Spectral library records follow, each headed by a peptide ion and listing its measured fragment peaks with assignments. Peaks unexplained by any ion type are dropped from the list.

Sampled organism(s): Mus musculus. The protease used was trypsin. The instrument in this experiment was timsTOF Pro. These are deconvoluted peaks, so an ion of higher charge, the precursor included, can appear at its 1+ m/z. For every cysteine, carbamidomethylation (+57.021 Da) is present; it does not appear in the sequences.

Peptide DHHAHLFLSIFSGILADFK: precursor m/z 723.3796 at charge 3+
{253.091, 3} b2
{356.165, 1} b6^2
{409.204, 1} y3
{425.741, 1} y8^2
{480.244, 1} y4
{486.245, 1} b8^2
{593.330, 4} y5
{598.245, 3} b5
{694.345, 3} b12-H2O^2
{711.330, 2} b6
{763.432, 7} y7
{850.469, 12} y8
{858.390, 2} b7
{928.966, 1} b17-H2O^2
{937.972, 1} b17^2
{997.536, 6} y9
{1040.502, 7} b9-H2O
{1058.512, 7} b9
{1153.592, 10} b10-H2O
{1171.608, 8} b10
{1197.647, 4} y11
{1405.704, 7} b12
{1462.713, 2} b13
{2168.133, 100} parent
Probability correct: 0.99